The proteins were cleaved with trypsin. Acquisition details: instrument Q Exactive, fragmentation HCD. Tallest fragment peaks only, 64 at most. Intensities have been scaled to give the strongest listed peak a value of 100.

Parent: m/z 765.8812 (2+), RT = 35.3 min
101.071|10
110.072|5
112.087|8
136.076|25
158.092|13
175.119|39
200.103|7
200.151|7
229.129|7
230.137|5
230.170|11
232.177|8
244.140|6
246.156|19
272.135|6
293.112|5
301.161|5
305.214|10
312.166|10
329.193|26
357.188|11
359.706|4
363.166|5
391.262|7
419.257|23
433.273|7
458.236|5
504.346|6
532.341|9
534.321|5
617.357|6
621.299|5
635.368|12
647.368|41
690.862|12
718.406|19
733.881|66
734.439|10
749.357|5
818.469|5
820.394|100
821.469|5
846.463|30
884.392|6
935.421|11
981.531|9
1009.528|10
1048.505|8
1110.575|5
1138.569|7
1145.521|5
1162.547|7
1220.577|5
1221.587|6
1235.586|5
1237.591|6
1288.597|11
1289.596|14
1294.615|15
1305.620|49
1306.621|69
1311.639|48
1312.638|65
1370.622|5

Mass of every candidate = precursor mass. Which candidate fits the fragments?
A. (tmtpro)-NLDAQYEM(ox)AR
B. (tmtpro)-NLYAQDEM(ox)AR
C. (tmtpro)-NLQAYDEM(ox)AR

A, (tmtpro)-NLDAQYEM(ox)AR.

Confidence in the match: 0.99
Annotation:
175.119 y1
246.156 y2
884.392 y7
419.257 b1
532.341 b2
647.368 b3
718.406 b4
846.463 b5
1009.528 b6
1138.569 b7
158.092 y1-NH3
229.129 y2-NH3
329.193 y3-CH4SO
458.236 y4-CH4SO
621.299 y5-CH4SO
749.357 y6-CH4SO
820.394 y7-CH4SO
935.421 y8-CH4SO
1048.505 y9-CH4SO
391.262 a1
504.346 a2
818.469 a5
981.531 a6
1110.575 a7
733.881 precursor-CH4SO(2+)
363.166 int. AQY
101.071 Q immonium
112.087 R-NH3 immonium
136.076 Y immonium
305.214 whole tag